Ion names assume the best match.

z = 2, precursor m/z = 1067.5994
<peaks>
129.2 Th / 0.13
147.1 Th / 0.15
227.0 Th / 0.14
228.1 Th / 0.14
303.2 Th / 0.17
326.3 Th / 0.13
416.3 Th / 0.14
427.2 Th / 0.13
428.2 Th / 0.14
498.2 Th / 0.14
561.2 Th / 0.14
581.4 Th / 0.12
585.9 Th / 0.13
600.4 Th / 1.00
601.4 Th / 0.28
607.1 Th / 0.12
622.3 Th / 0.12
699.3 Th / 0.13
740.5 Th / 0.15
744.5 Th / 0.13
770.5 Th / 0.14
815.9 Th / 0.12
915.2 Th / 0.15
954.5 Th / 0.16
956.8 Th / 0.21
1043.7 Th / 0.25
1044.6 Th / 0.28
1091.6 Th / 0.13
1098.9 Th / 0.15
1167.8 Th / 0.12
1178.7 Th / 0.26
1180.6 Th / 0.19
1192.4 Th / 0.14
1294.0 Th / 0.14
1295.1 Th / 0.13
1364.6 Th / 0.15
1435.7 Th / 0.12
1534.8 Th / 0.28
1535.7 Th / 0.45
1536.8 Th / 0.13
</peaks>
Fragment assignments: 147.1 -> y1 +K | 303.2 -> y3 +GV | 416.3 -> y4 +L | 600.4 -> y6 +PS | 699.3 -> y7 +V | 770.5 -> y8 +A | 956.8 -> y9 +W | 1043.7 -> y10 +S | 1180.6 -> y11 +H | 227.0 -> b2 +LL | 326.3 -> b3 +V | 427.2 -> b4 +T | 498.2 -> b5 +A | 954.5 -> b9 | 1091.6 -> b10 +H | 1178.7 -> b11 +S | 1364.6 -> b12 +W | 1435.7 -> b13 +A | 1534.8 -> b14 +V | 129.2 -> y1-H2O | 228.1 -> y2-H2O | 601.4 -> y6 isotope
Suggested sequence: LLVTAEDVLHSWAVPSLGVK
Match confidence: very high
Mods: none | Calculated monoisotopic mass: 2133.1834 Da | Precursor mass error: +0.4 ppm | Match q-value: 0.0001

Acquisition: Sample from Xenopus laevis. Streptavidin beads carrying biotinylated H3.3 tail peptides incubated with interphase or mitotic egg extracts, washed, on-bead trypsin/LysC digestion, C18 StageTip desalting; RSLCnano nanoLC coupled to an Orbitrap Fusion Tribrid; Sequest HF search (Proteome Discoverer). Experimental condition: material: egg extract; extract: biotinylated H3.3 N-terminal tail peptide pull-down, streptavidin beads. Protein cleavage by trypsin. The data were collected using HCD fragmentation. Expect fragment mass errors of up to 0.5 m/z.